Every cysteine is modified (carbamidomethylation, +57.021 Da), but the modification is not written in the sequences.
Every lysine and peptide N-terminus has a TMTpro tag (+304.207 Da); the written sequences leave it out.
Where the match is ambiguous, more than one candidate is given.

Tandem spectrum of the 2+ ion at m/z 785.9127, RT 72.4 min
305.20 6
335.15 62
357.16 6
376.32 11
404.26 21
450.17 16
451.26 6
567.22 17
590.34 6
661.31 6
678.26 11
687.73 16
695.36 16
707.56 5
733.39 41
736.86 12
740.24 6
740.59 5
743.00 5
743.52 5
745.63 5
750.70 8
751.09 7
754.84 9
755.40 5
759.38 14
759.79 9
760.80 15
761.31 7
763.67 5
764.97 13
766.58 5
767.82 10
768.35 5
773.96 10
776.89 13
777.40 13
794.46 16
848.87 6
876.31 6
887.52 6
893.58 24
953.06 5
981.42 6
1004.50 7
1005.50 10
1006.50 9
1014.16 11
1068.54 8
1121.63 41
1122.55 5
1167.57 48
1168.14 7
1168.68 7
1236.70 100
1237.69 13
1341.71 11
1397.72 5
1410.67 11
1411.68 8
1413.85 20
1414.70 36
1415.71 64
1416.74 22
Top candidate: VYQVVLDDCR
P(correct): 0.65
Competing matches: VYQVVIDDCR - 0.30
Precursor neutral mass: 1569.811 Da
Annotation (best match): 335.15 -> y(2) | 450.17 -> y(3) | 678.26 -> y(5) | 1004.50 -> y(8) | 1167.57 -> y(9) | 404.26 -> b(1) | 567.22 -> b(2) | 695.36 -> b(3) | 794.46 -> b(4) | 893.58 -> b(5) | 1121.63 -> b(7) | 1236.70 -> b(8) | 661.31 -> y(5)-NH3 | 759.38 -> y(6)-H2O | 376.32 -> a(1) | 766.58 -> a(4) | 776.89 -> prec-H2O^2+ | 451.26 -> y(3) M+1 | 1122.55 -> b(7) M+1 | 1237.69 -> b(8) M+1

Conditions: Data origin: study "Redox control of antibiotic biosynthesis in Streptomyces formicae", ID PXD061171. In terms of species, the sample is from Streptomyces formicae. Recorded for this sample: material: whole-cell biomass; medium: SFM agar; time: 5 days growth. Protease: trypsin. Instrument: Orbitrap Eclipse (fragmentation by CID). MS2 resolution: low (0.5 m/z tolerance).